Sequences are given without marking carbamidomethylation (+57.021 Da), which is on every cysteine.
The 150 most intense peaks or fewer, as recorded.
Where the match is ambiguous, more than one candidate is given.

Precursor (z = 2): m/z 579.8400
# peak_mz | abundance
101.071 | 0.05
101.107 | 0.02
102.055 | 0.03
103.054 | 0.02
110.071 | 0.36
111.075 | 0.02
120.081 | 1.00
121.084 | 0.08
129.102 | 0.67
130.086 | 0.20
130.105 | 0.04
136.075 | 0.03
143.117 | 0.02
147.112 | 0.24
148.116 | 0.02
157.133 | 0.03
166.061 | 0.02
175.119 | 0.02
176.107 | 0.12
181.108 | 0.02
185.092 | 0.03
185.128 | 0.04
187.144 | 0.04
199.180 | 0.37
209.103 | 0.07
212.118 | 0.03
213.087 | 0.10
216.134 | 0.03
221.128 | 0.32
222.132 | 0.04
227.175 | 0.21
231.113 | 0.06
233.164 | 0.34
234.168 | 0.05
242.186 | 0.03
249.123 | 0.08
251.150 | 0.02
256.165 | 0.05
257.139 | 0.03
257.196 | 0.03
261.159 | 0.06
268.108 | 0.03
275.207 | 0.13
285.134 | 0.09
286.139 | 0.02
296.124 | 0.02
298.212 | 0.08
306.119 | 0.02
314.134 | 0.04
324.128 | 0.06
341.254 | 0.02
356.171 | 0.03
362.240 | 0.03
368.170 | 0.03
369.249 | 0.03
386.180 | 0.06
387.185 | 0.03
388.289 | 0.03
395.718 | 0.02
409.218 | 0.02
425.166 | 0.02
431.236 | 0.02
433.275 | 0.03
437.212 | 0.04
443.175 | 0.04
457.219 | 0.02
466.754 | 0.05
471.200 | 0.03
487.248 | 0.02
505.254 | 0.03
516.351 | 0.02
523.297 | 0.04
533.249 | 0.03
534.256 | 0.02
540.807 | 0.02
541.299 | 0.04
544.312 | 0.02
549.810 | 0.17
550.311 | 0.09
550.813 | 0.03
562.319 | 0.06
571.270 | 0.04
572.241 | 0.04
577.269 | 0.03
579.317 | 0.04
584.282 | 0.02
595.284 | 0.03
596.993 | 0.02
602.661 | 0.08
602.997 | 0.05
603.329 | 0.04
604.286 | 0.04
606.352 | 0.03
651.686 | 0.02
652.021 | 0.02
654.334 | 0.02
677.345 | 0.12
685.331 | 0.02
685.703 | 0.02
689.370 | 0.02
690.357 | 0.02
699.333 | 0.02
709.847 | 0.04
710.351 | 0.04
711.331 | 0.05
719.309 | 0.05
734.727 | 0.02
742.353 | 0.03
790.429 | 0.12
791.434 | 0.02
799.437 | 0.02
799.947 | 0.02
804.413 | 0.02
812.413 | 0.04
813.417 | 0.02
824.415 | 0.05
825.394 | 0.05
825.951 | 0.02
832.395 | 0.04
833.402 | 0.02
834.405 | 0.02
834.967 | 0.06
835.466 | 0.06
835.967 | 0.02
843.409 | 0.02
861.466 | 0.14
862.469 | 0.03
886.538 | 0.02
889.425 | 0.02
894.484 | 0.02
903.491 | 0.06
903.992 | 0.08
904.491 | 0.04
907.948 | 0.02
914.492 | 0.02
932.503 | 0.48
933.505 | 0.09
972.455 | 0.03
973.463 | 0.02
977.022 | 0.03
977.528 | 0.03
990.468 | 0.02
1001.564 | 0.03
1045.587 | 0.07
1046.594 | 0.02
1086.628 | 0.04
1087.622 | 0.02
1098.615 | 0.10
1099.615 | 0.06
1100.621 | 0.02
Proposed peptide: ILAAIDEASKK
Estimated confidence: very strong
Molecular formula: C51H91N13O17 | Mass error: -0.1 ppm | Backbone bonds with an ion: 10 of 10 | Source protein: Apolipoprotein A-I (APOA1, P15497) | Observed mass: 1157.665 Da | Stretches of unproven order: none
Ions assigned: 101.107 -> imm K, 102.055 -> imm E, 129.102 -> y1-H2O, 130.086 -> y1-NH3, 130.105 -> y1-H2O M+1, 147.112 -> y1, 148.116 -> y1 M+1, 199.180 -> a2, 227.175 -> b2, 256.165 -> int. LAA, 257.196 -> y2-H2O, 275.207 -> y2, 298.212 -> b3, 341.254 -> a4, 362.240 -> y3, 369.249 -> b4, 395.718 -> y7^2, 431.236 -> y8^2, 433.275 -> y4, 466.754 -> y9^2, 523.297 -> y10^2, 544.312 -> y5-H2O, 562.319 -> y5, 677.345 -> y6, 790.429 -> y7, 791.434 -> y7 M+1, 861.466 -> y8, 862.469 -> y8 M+1, 914.492 -> y9-H2O, 932.503 -> y9, 933.505 -> y9 M+1, 1045.587 -> y10, 1046.594 -> y10 M+1

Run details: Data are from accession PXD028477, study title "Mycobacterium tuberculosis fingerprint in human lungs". The study's record names Homo sapiens and Mycobacterium tuberculosis H37Rv. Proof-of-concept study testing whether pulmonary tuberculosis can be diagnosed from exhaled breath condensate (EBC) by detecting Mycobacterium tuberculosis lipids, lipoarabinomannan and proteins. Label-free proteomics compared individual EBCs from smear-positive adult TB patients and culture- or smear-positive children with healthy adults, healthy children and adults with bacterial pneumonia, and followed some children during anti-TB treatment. Experimental condition: material: exhaled breath condensate; extract: total protein, trypsin digest. The digestion used trypsin. The mass spectrometer used for acquisition was Q Exactive HF-X.